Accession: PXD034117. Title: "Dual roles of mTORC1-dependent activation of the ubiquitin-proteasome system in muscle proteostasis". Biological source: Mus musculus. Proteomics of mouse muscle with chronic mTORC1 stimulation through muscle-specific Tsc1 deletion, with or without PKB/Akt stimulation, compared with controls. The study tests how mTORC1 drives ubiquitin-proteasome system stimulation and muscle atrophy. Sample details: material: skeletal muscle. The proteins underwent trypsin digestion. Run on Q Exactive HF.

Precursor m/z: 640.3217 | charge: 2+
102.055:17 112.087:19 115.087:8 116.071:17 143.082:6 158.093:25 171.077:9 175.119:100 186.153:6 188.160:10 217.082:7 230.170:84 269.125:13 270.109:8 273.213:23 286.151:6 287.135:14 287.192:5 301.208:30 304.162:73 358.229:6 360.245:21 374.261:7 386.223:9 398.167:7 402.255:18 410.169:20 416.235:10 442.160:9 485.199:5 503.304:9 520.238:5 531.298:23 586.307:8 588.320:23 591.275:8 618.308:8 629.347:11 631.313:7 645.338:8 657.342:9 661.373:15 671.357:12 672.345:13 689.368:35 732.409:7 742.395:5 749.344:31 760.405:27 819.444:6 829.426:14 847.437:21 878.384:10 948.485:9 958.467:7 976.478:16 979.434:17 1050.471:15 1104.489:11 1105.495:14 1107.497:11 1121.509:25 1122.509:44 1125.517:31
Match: (+229.16)-ATEGTASEER
Confidence: 99%
Alternatives: n/a
Monoisotopic mass: 1278.6255 Da | Bond coverage: 9 of 9 | Protein's organism: Mus musculus | Precursor neutral mass: 1278.629 Da
Fragment ions:
immonium E 102.06
immonium R-NH3 112.09
y1-NH3 158.09
y1 175.12
int SE 217.08
whole tag 230.17
a1 273.21
y2-H2O 286.15
y2-NH3 287.14
b1 301.21
y2 304.16
a2 374.26
b2 402.26
a3 503.30
y4 520.24
b3 531.30
b4 588.32
y5 591.28
parent-H2O++ 631.31
a5 661.37
b5-H2O 671.36
b5 689.37
a6 732.41
b6-H2O 742.40
y7 749.34
b6 760.41
a7 819.44
b7-H2O 829.43
b7 847.44
y8 878.38
a8 948.49
b8-H2O 958.47
b8 976.48
y9 979.43